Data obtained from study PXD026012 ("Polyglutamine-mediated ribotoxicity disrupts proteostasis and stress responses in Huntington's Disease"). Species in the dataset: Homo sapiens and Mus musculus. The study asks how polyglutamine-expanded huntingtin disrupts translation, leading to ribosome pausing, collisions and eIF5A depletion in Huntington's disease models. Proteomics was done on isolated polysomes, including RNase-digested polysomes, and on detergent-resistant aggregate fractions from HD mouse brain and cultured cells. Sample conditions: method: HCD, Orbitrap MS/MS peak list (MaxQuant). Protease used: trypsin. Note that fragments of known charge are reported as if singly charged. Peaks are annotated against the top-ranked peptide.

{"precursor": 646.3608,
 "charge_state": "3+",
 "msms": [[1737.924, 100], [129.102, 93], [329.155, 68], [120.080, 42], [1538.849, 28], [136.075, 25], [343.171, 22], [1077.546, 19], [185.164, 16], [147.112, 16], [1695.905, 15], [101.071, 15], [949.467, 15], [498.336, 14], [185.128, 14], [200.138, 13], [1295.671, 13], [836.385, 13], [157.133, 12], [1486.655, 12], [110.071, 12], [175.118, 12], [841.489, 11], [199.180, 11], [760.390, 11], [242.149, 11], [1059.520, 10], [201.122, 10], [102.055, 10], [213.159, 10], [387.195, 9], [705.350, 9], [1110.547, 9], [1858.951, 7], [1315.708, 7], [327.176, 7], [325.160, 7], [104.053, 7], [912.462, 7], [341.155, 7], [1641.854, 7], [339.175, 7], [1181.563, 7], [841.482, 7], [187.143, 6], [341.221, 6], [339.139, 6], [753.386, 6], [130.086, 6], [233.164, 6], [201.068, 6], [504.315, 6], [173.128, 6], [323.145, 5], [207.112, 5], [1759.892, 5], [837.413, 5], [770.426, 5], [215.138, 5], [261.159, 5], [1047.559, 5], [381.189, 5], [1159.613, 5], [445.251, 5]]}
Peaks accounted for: none made
Best candidate: no peptide assigned